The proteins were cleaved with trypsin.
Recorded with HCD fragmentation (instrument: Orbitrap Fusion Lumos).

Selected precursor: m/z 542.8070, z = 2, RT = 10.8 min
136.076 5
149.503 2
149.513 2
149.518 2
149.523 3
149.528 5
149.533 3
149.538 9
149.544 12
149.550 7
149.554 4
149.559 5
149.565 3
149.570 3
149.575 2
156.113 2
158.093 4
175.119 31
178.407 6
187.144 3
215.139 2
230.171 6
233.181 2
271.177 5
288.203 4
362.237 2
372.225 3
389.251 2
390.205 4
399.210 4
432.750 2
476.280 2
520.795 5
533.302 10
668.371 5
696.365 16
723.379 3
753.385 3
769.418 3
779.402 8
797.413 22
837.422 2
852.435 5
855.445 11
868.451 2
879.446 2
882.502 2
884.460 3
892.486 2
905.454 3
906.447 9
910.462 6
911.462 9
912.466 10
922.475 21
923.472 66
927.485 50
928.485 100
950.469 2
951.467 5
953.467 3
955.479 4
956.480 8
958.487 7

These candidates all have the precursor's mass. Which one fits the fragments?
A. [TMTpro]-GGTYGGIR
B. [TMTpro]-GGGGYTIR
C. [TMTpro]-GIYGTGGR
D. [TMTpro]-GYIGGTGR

B
Ion matches (b and y): 5 for A, 9 for B, 4 for C and 4 for D.

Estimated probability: 99%
Matched peaks: {"175.119": "y1", "288.203": "y2", "389.251": "y3", "723.379": "y7", "362.237": "b1", "476.280": "b3", "533.302": "b4", "696.365": "b5", "797.413": "b6", "158.093": "y1-17", "271.177": "y2-17", "372.225": "y3-17", "779.402": "b6-18", "892.486": "b7-18", "668.371": "a5", "769.418": "a6", "136.076": "imm Y"}